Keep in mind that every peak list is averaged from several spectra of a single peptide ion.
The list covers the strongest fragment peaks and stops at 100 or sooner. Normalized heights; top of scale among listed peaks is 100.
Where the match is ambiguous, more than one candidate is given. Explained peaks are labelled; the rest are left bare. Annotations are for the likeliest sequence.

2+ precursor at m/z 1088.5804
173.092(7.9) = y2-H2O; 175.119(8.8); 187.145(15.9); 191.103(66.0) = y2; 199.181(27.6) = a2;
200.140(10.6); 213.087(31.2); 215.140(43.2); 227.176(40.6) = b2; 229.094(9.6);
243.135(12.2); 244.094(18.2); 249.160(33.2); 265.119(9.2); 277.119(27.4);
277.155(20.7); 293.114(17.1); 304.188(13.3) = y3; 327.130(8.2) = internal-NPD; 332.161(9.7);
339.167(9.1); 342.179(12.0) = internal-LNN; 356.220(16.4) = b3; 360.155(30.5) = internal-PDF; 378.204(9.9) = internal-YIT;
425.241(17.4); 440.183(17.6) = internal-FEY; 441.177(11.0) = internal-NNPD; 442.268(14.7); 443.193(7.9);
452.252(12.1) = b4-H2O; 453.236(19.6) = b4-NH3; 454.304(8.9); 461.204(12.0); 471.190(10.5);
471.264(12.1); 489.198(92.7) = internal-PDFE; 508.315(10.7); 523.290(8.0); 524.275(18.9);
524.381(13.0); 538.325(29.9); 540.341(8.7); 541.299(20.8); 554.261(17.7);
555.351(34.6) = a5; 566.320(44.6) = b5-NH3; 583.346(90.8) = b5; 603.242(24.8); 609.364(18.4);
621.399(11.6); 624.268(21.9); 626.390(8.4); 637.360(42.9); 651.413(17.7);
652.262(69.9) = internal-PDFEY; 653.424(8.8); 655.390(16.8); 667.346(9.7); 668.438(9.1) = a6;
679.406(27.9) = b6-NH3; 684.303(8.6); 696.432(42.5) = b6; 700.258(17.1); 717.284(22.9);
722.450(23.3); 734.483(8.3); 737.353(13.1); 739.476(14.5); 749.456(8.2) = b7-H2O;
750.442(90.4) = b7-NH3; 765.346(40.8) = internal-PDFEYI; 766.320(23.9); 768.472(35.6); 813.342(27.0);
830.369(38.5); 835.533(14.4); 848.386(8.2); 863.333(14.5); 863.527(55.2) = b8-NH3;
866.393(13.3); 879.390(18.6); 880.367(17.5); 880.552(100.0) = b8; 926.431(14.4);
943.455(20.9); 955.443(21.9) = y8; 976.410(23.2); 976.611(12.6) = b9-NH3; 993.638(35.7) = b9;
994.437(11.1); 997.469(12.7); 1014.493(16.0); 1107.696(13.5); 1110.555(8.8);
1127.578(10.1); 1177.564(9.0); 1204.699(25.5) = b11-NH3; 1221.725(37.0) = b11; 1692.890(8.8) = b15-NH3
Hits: {"LLENILALLNNPDFEYITA": "near certain, 99%"}
Modifications: none
Theoretical neutral mass: 2175.1463 Da
Species: Escherichia coli
Order not shown by the fragments: N4-I5, A7-L8, P12-Y16, T18-A19

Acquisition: The sample is from Escherichia coli. The data were collected using HCD fragmentation.